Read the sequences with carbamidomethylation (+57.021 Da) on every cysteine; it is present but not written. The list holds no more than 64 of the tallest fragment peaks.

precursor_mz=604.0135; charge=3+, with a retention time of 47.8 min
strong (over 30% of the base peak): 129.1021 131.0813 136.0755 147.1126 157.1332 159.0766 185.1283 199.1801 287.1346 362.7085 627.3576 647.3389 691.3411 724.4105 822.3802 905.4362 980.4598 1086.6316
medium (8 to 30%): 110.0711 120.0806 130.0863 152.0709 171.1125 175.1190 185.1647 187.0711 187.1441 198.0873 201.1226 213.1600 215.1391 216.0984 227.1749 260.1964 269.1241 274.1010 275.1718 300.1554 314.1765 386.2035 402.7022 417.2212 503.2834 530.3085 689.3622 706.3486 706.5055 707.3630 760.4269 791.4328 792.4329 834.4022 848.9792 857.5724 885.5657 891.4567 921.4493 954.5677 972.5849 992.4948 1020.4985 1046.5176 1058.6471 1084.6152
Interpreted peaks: 175.1190 = y(1) +R, 417.2212 = y(4) +NGA, 530.3085 = y(5) +L, 627.3576 = y(6) +P, 724.4105 = y(7) +P, 362.7085 = y(7)(2+), 792.4329 = y(14)(2+), 848.9792 = y(15)(2+) +L, 227.1749 = b(2) +IL, 972.5849 = b(8), 1086.6316 = b(9) +N, 199.1801 = a(2), 136.0755 = immonium Y
ID: ILIRP[Oxidation]LYSNPPLNGAR
Confidence in the match: 55%
Alternative assignments: something else - 45%
Precursor neutral mass: 1809.019 Da

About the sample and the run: The study covers Homo sapiens and Mus musculus. Experimental condition: strain: C57BL/6; material: cerebellum; genotype: wild type; extract: whole tissue lysate (8 M urea); method: Orbitrap Exploris 480. Protease: trypsin. Spectra were acquired by HCD fragmentation.